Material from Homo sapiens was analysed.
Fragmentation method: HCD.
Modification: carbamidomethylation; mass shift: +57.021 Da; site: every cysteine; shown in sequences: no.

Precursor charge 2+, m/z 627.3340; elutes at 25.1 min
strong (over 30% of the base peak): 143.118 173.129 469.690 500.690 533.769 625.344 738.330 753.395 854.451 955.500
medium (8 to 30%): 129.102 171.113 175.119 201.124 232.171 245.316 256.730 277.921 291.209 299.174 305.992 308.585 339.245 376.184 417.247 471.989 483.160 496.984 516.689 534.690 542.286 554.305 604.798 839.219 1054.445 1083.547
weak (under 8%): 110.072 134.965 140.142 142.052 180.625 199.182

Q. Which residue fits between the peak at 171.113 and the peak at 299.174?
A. Delta = 128.061; match: glutamine (Q) (residue mass 128.059).

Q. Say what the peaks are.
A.
| m/z | ion |
|---|---|
| 955.500 | y8 |
| 854.451 | y7 |
| 625.344 | y5 |
| 533.769 | y9-NH3²⁺ |
| 753.395 | y6 |
| 143.118 | a2 |
| 554.305 | y4 |
| 1083.547 | y9 |
| 171.113 | b2 |
| 542.286 | y9²⁺ |
| 175.119 | y1 |
| 299.174 | b3 |
| 417.247 | y3 |
| 110.072 | imm. H |

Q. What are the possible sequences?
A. GLQTTQAHLER (99%)